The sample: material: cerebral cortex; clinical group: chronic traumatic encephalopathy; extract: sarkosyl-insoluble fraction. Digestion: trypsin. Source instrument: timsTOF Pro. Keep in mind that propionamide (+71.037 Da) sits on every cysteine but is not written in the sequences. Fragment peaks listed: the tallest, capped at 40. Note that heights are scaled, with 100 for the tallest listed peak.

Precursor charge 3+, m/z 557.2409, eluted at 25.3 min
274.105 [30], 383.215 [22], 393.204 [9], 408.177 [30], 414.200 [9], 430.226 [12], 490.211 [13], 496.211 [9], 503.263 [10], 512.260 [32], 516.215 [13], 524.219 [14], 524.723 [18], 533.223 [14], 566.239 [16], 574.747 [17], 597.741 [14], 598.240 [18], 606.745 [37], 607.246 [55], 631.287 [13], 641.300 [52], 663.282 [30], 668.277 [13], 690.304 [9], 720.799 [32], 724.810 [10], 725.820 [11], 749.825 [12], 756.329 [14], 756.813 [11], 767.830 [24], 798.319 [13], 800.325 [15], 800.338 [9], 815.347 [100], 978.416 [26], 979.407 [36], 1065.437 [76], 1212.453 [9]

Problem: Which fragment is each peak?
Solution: 274.105 internal SAD; 383.215 y3; 408.177 y6++; 512.260 y4; 524.219 y8-H2O++; 524.723 y8-H2O++ isotope; 533.223 y8++; 574.747 y9-CH4SO++; 597.741 y9-H2O++; 598.240 y9-NH3++; 606.745 y9++; 607.246 y9++ isotope; 631.287 y10-CH4SO++; 641.300 y5; 663.282 y10++; 720.799 y11++; 756.329 y12++; 798.319 y6-NH3; 815.347 y6; 978.416 y7; 1065.437 y8

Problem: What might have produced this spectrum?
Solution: ASADLM(+15.99)SYCEEHAR (confidence 0.99)

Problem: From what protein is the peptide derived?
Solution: Guanine nucleotide-binding protein G(I)/G(S)/G(O) subunit gamma-12 (GNG12, Q9UBI6), residues 35 to 48.

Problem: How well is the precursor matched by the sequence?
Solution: The mass error is +8.2 ppm, as the calculated m/z is 557.2363.